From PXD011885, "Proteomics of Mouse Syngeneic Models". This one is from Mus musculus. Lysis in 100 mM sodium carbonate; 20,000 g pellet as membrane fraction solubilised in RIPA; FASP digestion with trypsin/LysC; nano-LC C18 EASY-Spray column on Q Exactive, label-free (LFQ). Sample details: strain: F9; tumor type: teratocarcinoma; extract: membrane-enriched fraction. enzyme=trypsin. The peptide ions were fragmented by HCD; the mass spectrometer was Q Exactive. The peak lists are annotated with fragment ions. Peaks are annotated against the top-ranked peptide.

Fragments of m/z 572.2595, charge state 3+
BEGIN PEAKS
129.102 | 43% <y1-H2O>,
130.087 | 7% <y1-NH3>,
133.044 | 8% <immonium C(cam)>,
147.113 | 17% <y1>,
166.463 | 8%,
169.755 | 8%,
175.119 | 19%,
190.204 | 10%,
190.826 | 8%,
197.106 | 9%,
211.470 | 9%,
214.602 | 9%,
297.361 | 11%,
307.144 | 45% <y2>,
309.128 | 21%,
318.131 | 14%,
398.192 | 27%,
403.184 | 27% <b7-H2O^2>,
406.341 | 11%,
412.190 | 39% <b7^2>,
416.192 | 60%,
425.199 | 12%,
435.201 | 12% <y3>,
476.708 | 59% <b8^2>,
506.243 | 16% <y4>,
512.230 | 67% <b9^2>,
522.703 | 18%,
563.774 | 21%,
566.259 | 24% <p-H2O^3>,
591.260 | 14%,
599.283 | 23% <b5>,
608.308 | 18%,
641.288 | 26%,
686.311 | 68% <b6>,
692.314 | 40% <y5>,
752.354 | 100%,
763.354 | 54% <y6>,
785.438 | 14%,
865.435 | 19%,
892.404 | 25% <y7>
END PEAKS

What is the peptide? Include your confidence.
RSPEESHEAWAQC[Carbamidomethyl]K - 99%

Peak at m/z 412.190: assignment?
m/z 412.190 corresponds to b7^2, i.e. the first 7 residues (RSPEESH), charge 2+.

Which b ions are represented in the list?
b5, b6, b7, b8 and b9.

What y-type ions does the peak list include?
y1, y2, y3, y4, y5, y6 and y7.